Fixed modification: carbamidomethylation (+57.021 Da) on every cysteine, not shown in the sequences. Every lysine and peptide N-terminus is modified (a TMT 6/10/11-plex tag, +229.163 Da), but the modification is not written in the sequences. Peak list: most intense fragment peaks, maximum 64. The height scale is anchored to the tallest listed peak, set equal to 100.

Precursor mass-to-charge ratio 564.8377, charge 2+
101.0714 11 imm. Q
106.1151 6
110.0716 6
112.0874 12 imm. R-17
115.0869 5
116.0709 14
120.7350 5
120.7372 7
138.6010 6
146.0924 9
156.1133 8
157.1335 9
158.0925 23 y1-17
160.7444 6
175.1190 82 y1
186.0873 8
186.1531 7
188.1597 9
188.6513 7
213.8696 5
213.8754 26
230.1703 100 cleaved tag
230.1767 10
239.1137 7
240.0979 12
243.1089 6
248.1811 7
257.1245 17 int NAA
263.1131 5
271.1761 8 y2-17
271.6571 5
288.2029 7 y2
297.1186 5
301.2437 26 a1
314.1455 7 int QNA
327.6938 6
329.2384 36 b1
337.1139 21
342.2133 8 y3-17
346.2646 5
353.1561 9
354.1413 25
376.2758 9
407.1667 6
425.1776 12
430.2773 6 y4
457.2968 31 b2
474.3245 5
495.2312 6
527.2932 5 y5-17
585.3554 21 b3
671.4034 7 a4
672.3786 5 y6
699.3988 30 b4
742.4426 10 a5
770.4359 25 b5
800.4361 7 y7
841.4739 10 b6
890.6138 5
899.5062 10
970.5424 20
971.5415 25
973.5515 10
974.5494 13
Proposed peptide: VQQNAALR
Confidence in the match: 0.99
Elemental formula: C45[13C]4H86N15[15N]O14; Monoisotopic mass: 1127.6614 Da; Precursor error: -0.5 ppm; Matched intensity: 56%; Precursor neutral mass: 1127.661 Da; Residues the ladder does not order: none

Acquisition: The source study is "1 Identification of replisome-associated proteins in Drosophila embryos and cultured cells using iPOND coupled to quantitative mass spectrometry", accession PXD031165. The sample is from Drosophila melanogaster. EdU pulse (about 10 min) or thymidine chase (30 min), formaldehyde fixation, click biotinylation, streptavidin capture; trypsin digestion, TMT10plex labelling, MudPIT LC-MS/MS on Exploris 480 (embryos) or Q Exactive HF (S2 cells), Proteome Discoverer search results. Conditions of this sample: material: whole embryos; time: 3-5 h after egg laying (post-MZT); extract: iPOND streptavidin pull-down of EdU-labelled nascent chromatin; multiplexed conditions: EdU pulse and thymidine chase replicates. Peptides were generated by digestion with trypsin. Fragmentation type: HCD.